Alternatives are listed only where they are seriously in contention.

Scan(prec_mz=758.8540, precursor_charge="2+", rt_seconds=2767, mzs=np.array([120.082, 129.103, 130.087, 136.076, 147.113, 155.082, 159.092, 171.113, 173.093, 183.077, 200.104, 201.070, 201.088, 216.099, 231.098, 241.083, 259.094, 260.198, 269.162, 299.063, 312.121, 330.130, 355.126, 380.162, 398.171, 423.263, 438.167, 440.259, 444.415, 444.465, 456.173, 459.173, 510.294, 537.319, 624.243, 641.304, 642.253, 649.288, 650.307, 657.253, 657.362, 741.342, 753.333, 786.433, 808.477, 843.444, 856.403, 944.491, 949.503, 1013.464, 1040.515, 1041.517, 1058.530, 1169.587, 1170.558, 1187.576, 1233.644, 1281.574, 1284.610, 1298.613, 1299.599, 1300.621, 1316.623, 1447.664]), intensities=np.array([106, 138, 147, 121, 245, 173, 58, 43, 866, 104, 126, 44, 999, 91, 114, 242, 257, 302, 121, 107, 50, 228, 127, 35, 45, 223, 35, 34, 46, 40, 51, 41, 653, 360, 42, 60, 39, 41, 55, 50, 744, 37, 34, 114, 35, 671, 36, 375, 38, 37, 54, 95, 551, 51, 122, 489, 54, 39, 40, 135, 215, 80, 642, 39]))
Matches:
#1 AQ[Deamidated]EENTWFSYLK (0.99)
PTMs: deamidation on Q2
Elemental formula: C70H97N15O23
Monoisotopic mass: 1515.6882 Da
Precursor error: +3.5 ppm
Residues the ladder does not order: A1-Q2
Interpreted peaks:
ion	m/z
imm(F)	120.082
y1-H2O+	129.103
y1-NH3+	130.087
imm(Y)	136.076
y1+	147.113
imm(W)	159.092
a2+	173.093
b2-H2O+	183.077
b2+	201.088
int(NT)	216.099
int(Q[Deamidated]E-CO)	231.098
int(Q[Deamidated]E-H2O)	241.083
int(Q[Deamidated]E)	259.094
y2+	260.198
b3-H2O+	312.121
b3+	330.130
int(FSY-H2O)	380.162
int(FSY)	398.171
y3+	423.263
b4+	459.173
y4+	510.294
y10-NH3++	650.307
y5+	657.362
y6+	843.444
y7+	944.491
y8-H2O+	1040.515
y8-NH3+	1041.517
y8+	1058.530
y9-NH3+	1170.558
y9+	1187.576
y10-H2O+	1298.613
y10-NH3+	1299.599
y10+	1316.623

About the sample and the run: The sample is from Homo sapiens. Digestion protease: trypsin. Acquired with HCD fragmentation.